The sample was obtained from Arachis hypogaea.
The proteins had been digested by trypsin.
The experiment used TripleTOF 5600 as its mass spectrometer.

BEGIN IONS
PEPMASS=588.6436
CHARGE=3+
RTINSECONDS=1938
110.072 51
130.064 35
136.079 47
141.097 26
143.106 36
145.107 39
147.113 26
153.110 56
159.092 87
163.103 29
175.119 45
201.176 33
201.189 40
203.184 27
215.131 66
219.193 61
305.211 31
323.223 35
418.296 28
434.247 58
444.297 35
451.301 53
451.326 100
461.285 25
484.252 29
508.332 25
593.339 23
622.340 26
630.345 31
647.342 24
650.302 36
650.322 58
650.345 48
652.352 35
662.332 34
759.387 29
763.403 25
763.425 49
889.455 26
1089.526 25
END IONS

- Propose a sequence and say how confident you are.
  [iTRAQ8plex]-ESELIEEDALGVR, 99%

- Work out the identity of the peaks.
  {"650.32": "b3", "434.25": "b1", "763.43": "b4", "175.12": "y1", "444.30": "y4", "630.35": "y6", "305.21": "whole tag", "759.39": "y7", "622.34": "y11²⁺"}

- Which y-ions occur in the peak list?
  y1, y4, y6, y7 and y11.